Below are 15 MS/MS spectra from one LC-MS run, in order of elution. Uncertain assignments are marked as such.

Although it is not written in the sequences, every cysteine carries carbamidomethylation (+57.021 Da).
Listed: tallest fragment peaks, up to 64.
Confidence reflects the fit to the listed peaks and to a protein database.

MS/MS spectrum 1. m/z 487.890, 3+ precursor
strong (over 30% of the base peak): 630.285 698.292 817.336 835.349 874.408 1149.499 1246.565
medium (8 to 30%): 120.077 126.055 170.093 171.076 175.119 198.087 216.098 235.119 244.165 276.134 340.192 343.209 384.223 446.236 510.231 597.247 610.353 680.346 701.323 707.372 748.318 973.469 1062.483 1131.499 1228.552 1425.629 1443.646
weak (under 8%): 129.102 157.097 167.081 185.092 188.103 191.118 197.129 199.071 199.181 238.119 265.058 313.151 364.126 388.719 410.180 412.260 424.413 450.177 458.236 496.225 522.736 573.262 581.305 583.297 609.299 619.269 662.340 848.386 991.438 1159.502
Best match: QSPSAGVHTFCDR (0.99)
Ions assigned: {"y11": 1246.565, "y6": 835.349, "y5": 698.292, "y6-H2O": 817.336, "y9": 1062.483, "y10-H2O": 1131.499, "y1": 175.119, "y4": 597.247, "b2-H2O": 198.087, "y11-H2O": 1228.552, "b6-H2O": 510.231, "b2": 216.098, "int GV": 157.097, "b3": 313.151, "a2": 188.103, "int SP": 185.092, "int SP-H2O": 167.081, "y8^2": 496.225, "b7-H2O": 609.299, "int GV-CO": 129.102, "b2-NH3": 199.071, "y8": 991.438, "y3": 450.177, "y9-H2O^2": 522.736, "b9-NH3": 848.386}

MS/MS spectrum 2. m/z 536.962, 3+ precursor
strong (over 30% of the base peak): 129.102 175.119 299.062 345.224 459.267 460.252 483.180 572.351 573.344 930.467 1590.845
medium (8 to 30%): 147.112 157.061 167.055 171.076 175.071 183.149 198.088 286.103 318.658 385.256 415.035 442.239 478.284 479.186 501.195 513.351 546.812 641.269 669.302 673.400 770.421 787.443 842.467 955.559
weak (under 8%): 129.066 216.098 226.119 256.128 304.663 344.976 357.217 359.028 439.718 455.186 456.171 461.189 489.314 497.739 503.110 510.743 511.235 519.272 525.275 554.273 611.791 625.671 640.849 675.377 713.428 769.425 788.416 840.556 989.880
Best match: QSLSTHLEAEKPLR (0.99)
Ions assigned: {"y1": 175.119, "y3": 385.256, "b6-H2O^2": 318.658, "y8": 955.559, "b2-H2O": 198.088, "y4": 513.351, "y7": 842.467, "y9^2": 546.812, "y8^2": 478.284, "y6": 713.428, "y11^2": 640.849, "b2": 216.098, "y6^2": 357.217, "b8-H2O^2": 439.718}

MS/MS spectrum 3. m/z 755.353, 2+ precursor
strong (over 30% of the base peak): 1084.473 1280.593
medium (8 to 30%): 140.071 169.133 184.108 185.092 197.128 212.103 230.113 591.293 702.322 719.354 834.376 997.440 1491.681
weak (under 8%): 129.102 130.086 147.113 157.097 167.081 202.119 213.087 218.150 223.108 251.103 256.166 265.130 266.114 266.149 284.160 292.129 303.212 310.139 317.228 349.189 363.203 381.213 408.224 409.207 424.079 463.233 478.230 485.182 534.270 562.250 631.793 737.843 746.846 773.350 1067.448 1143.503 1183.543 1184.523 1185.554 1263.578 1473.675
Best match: QTPVSYDQGANMAK (0.99)
Ions assigned: {"y12": 1280.593, "y10": 1084.473, "int PV-CO": 169.133, "y9": 997.440, "y8": 834.376, "b2-H2O": 212.103, "y6": 591.293, "b2": 230.113, "y7": 719.354, "int PV": 197.128, "y7-NH3": 702.322, "int PVS": 284.160, "y11": 1183.543, "a2": 202.119, "y4": 463.233, "b3-NH3": 310.139, "int PVS-H2O": 266.149, "b4-NH3": 409.207, "b2-NH3": 213.087, "y2": 218.150, "y1": 147.113, "parent-NH3^2": 746.846, "y3": 349.189, "int PVSYD": 562.250, "b4-H2O": 408.224, "y5": 534.270, "int SY-CO": 223.108, "b7-H2O": 773.350, "y10-NH3": 1067.448, "b11-H2O": 1143.503, "y1-H2O": 129.102, "y1-NH3": 130.086, "y12-H2O^2": 631.793, "int SY": 251.103}

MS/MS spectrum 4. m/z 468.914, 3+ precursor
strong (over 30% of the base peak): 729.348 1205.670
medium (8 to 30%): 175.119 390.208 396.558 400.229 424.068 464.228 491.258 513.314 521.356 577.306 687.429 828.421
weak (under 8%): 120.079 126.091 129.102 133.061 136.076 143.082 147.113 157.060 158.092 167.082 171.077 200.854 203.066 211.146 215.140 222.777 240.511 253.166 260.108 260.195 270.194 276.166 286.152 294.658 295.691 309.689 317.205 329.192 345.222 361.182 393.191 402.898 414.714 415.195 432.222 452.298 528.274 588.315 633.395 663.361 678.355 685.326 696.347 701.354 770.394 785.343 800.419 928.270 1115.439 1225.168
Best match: REELSNVLAAM(+15.99)R (0.99)
Ions assigned: {"b6": 729.348, "y4-CH4SO": 400.229, "y4": 464.228, "y5-CH4SO": 513.314, "b7": 828.421, "y5": 577.306, "y1": 175.119, "y3": 393.191, "b4": 528.274, "y3-CH4SO": 329.192, "a6": 701.354, "b3": 415.195, "b7^2": 414.714, "b2": 286.152, "y1-NH3": 158.092}

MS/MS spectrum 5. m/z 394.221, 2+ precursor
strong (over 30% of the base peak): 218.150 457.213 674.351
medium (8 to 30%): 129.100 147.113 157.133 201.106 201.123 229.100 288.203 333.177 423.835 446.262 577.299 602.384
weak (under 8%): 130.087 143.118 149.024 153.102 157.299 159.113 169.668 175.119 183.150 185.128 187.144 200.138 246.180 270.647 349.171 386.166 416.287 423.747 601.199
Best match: LPMLDAK (0.99)
Ions assigned: {"y6": 674.351, "y2": 218.150, "int PMLD": 457.213, "y5": 577.299, "y1": 147.113, "int PM": 229.100, "y3": 333.177, "y4": 446.262, "y2-NH3": 201.123, "int PM-CO": 201.106, "y1-NH3": 130.087, "y2-H2O": 200.138, "a2": 183.150}

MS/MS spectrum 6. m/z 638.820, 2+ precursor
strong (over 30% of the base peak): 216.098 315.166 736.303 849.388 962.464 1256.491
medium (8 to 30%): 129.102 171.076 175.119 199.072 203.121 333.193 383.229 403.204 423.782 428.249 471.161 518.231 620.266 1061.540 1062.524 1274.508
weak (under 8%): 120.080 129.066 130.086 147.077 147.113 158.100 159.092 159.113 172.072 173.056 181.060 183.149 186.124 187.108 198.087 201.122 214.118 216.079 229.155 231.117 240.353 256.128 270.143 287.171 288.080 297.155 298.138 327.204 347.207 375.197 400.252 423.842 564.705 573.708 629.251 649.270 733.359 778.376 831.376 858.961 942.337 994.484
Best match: QSVLMVEEWR (0.90)
Ions assigned: {"y6": 849.388, "b2": 216.098, "b3": 315.166, "y7": 962.464, "y8": 1061.540, "b2-NH3": 199.072, "int MV-CO": 203.121, "y1": 175.119, "b4": 428.249, "Imm-W": 159.092, "y6-H2O": 831.376, "int MV": 231.117, "a3": 287.171, "int SV-CO": 159.113, "b3-H2O": 297.155, "a4": 400.252, "b3-NH3": 298.138, "int SV": 187.108, "b2-H2O": 198.087}

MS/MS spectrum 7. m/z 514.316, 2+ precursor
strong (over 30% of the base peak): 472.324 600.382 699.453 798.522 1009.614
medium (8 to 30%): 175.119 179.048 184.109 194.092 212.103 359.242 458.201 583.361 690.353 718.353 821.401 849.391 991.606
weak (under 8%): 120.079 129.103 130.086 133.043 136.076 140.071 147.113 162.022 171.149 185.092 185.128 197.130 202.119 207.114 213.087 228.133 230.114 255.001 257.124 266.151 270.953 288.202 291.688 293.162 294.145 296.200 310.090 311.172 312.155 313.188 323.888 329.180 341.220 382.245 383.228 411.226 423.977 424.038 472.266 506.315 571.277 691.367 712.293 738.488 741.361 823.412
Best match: QTVVQLALR (0.99)
Ions assigned: {"y7": 798.522, "y6": 699.453, "y5": 600.382, "y4": 472.324, "b2-H2O": 212.103, "y3": 359.242, "y1": 175.119, "y5-NH3": 583.361, "b3-NH3": 312.155, "b3-H2O": 311.172, "b4-NH3": 411.226, "int VQ": 228.133, "y2": 288.202, "b2": 230.114, "a2": 202.119, "b2-NH3": 213.087, "int LA": 185.128, "int VQL": 341.220, "b3": 329.180, "int QLA": 313.188}

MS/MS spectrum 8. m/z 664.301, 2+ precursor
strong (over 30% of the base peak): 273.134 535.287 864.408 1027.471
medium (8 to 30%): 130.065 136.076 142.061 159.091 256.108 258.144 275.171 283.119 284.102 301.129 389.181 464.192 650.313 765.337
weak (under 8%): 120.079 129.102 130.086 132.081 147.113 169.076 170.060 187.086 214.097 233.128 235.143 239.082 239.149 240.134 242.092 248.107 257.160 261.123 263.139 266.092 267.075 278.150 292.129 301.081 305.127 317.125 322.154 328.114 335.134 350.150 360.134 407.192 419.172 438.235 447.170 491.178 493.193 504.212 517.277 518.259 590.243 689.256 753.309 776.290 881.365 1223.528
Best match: NWYVDDPYQK (0.99)
Ions assigned: {"y4": 535.287, "a2": 273.134, "y8": 1027.471, "y7": 864.408, "b2": 301.129, "b3": 464.192, "Imm-W": 159.091, "y6": 765.337, "int PYQ": 389.181, "y5": 650.313, "b2-NH3": 284.102, "Imm-Y": 136.076, "y2-NH3": 258.144, "y2": 275.171, "b2-H2O": 283.119, "y2-H2O": 257.160, "int PY": 261.123, "y4-NH3": 518.259, "int PY-CO": 233.128, "y3": 438.235, "int YV-CO": 235.143, "b3-NH3": 447.170, "y1": 147.113, "int WY-CO": 322.154, "y1-H2O": 129.102, "int WY": 350.150, "int YV": 263.139, "int YVDD": 493.193, "y1-NH3": 130.086, "y4-H2O": 517.277, "int DDP": 328.114, "int DDPY": 491.178, "int YQ": 292.129, "b6-NH3": 776.290}

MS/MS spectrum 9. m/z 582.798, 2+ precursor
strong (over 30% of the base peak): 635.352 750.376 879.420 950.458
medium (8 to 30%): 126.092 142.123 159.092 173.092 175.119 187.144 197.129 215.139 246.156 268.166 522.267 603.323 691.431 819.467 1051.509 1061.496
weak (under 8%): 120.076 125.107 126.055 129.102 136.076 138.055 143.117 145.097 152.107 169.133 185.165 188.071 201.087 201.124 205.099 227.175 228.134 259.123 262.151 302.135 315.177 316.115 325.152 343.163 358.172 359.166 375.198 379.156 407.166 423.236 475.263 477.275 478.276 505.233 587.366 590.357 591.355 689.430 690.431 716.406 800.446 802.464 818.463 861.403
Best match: LTAEDLFEAR (0.99)
Ions assigned: {"y8": 950.458, "y6": 750.376, "y7": 879.420, "y5": 635.352, "y9": 1051.509, "a2": 187.144, "y4": 522.267, "b2-H2O": 197.129, "y2": 246.156, "b2": 215.139, "y1": 175.119, "b3-H2O": 268.166, "int TA": 173.092, "y3": 375.198, "int AED": 316.115, "int TA-CO": 145.097, "y7-H2O": 861.403, "int AE": 201.087, "int EDLF": 505.233, "int TAE": 302.135, "y3-NH3": 358.172}

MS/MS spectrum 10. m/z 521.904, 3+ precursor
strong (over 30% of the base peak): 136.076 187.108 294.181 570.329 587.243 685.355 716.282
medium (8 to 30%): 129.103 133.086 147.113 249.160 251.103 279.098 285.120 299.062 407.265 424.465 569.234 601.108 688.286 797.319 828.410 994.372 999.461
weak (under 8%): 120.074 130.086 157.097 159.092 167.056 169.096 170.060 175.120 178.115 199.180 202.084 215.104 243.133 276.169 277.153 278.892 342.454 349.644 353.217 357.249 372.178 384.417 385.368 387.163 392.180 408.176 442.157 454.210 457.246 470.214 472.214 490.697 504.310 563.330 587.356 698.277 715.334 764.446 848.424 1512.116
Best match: (+42.01)-GTRDDEYDYLFK (0.99)
Ions assigned: {"Imm-Y": 136.076, "b6": 716.282, "y2": 294.181, "b5": 587.243, "y5": 685.355, "y4": 570.329, "b5-H2O": 569.234, "int YD": 279.098, "y1": 147.113, "int YD-CO": 251.103, "b8": 994.372, "y3": 407.265, "a6": 688.286, "y1-H2O": 129.103, "b5-H2O^2": 285.120, "int DYL": 392.180, "y1-NH3": 130.086, "y6": 848.424, "y2-NH3": 277.153, "y2-H2O": 276.169, "b6-H2O": 698.277, "int RDD": 387.163, "b4": 472.214, "b6-H2O^2": 349.644}

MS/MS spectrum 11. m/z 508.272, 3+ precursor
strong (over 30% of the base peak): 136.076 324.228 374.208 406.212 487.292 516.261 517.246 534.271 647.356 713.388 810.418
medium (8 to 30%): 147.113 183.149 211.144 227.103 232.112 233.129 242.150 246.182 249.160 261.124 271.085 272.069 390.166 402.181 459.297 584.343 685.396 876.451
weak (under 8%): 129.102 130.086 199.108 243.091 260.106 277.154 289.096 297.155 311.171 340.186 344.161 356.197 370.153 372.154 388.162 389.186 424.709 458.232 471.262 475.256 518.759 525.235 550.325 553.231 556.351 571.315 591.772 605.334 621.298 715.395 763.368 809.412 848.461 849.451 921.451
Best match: YPILPEYLQCVK (0.98)
Ions assigned: {"Imm-Y": 136.076, "y5": 647.356, "y4-NH3": 517.246, "b4": 487.292, "y4": 534.271, "b6": 713.388, "y3": 406.212, "int PIL": 324.228, "y4-H2O": 516.261, "y6": 810.418, "b3": 374.208, "b7": 876.451, "int PI": 211.144, "int PEY": 390.166, "a4": 459.297, "int PE": 227.103, "int PI-CO": 183.149, "b2": 261.124, "int YL-CO": 249.160, "y1": 147.113, "y2": 246.182, "int CV-CO": 232.112, "int LQC": 402.181, "a6": 685.396, "int LQ": 242.150, "b5": 584.343, "a2": 233.129, "y1-H2O": 129.102, "a7": 848.461, "int QC": 289.096, "y1-NH3": 130.086, "int PE-CO": 199.108, "int YL": 277.154, "int PILPE": 550.325, "int LPE": 340.186, "b3-H2O": 356.197, "a5": 556.351, "y3-NH3": 389.186, "int PEY-H2O": 372.154, "int CV": 260.106, "y7-H2O": 921.451, "y8^2": 518.759}

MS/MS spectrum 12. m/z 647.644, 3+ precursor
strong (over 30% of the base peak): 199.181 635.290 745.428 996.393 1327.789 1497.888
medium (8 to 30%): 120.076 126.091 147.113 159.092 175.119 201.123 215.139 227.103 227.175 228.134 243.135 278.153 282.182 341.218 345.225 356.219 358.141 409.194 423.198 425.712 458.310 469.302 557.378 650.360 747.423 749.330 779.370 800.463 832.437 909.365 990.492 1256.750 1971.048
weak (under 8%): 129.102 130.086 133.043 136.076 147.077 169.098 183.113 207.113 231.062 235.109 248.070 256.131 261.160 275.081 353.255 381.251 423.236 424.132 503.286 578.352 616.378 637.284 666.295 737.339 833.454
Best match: LLELFTDLSCNPEMMK (0.99)
Ions assigned: {"y5": 635.290, "a2": 199.181, "y8": 996.393, "b2": 227.175, "b3": 356.219, "y7": 909.365, "y6": 749.330, "y3": 409.194, "int PEM": 358.141, "y1": 147.113, "y2": 278.153, "b4": 469.302, "Imm-C(cam)": 133.043, "y1-NH3": 130.086, "int LELF": 503.286, "y1-H2O": 129.102}

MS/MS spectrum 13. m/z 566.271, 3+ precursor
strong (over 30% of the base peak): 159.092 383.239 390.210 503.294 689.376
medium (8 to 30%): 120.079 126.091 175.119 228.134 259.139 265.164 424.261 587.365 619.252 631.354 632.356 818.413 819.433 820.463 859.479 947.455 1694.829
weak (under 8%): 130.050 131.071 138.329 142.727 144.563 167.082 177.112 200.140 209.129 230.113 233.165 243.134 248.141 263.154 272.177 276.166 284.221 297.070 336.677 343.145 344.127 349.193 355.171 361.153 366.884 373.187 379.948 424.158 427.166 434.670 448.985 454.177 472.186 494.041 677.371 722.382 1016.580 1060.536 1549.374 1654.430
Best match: EMTQFLEEWLNTR (0.99)
Ions assigned: {"y4": 503.294, "y3": 390.210, "y5": 689.376, "Imm-W": 159.092, "y1": 175.119, "b5-H2O": 619.252, "y6": 818.413, "Imm-F": 120.079, "y7": 947.455, "int LN": 228.134, "y2-NH3": 259.139, "y2": 276.166, "b4-H2O": 472.186, "y3-NH3": 373.187, "int TQ": 230.113, "y8": 1060.536, "int LE": 243.134, "b3-H2O": 344.127, "y5-NH3^2": 336.677, "int MTQ": 361.153, "int MTQ-H2O": 343.145, "int LN-CO": 200.140}

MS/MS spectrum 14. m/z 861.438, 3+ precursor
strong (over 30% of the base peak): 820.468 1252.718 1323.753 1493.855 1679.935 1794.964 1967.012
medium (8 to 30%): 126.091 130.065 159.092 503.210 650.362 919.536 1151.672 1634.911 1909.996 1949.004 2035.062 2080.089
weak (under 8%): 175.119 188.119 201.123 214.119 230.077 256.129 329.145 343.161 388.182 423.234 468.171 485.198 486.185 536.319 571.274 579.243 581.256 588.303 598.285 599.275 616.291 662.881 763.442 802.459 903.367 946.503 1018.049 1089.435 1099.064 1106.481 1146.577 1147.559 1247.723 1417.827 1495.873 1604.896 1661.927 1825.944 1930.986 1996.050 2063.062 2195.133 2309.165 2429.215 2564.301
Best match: no reliable match

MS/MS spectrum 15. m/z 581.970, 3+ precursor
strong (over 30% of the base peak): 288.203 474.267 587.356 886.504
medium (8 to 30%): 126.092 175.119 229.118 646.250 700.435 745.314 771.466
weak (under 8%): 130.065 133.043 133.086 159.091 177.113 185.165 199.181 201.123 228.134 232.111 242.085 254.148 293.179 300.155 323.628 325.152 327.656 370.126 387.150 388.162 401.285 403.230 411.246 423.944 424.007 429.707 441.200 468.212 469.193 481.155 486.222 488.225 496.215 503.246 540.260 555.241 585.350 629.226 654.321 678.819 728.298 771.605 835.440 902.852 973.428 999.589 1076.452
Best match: QEEVCVIDALLADIR (0.99)
Ions assigned: {"y2": 288.203, "y5": 587.356, "y8": 886.504, "y4": 474.267, "y7": 771.466, "y1": 175.119, "b6": 745.314, "y6": 700.435, "int EV": 229.118, "b5": 646.250, "b3": 387.150, "int IDA": 300.155, "b4": 486.222, "y3": 403.230, "b4-NH3": 469.193, "b6-NH3": 728.298, "b8": 973.428, "y9": 999.589, "b5-NH3": 629.226, "b4-H2O": 468.212, "int EV-CO": 201.123, "Imm-C(cam)": 133.043, "b3-NH3": 370.126}

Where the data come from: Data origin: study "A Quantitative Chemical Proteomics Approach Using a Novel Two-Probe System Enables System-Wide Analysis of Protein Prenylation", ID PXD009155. Organisms in this study: Homo sapiens and Mus musculus. The proteins underwent trypsin digestion. Acquisition instrument: Q Exactive.